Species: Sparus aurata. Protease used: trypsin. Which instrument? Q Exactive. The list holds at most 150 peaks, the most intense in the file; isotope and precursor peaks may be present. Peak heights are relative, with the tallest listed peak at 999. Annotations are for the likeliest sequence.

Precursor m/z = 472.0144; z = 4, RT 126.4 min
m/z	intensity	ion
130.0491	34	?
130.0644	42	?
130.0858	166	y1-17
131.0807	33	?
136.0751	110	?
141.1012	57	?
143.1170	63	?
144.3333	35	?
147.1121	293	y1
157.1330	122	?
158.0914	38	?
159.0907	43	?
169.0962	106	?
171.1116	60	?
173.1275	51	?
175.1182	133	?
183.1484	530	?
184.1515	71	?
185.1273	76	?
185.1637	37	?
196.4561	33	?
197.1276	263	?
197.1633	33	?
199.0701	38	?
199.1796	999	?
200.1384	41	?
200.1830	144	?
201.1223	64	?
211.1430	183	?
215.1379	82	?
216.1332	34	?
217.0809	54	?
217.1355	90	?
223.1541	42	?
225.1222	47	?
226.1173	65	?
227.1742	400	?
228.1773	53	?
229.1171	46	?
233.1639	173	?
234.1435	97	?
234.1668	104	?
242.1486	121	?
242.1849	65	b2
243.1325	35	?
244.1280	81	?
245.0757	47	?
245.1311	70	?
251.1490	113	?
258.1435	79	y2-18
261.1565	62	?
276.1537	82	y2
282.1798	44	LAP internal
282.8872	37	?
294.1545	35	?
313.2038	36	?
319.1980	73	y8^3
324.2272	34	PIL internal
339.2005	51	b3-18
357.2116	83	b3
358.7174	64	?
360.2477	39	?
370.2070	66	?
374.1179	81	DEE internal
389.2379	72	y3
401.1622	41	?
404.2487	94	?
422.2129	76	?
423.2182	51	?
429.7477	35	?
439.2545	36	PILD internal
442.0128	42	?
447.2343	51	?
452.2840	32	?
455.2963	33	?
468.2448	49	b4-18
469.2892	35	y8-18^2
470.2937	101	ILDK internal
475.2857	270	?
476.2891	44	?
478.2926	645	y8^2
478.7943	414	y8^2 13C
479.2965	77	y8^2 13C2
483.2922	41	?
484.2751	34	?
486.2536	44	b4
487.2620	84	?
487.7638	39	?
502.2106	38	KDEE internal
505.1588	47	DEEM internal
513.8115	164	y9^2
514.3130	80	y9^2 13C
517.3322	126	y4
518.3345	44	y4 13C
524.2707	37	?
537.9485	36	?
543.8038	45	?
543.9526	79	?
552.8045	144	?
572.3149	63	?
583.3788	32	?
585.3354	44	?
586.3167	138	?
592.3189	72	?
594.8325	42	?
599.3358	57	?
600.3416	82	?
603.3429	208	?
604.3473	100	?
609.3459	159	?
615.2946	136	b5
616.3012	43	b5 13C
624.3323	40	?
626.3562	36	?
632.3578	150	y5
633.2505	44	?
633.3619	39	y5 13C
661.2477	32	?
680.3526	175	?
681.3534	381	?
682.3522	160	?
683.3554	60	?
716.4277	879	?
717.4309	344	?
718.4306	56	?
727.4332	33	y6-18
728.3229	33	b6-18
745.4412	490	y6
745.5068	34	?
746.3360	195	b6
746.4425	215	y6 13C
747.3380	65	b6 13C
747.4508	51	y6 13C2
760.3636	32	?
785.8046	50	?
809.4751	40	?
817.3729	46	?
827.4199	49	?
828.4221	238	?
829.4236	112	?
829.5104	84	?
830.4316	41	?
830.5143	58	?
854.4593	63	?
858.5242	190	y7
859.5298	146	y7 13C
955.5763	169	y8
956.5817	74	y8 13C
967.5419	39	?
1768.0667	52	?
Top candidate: LKDEEMLAPILDKLEK
Match confidence: near certain
Not ruled out: none in contention
Mods: none; Elemental formula: C84H145N19O27S; Intensity explained: 32%; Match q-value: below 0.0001; Source protein: Obg-like ATPase 1 (LOC115597645, A0A671YQK5); Residues: 153-168; Precursor neutral mass: 1884.028 Da; Order taken from the database: L1-K2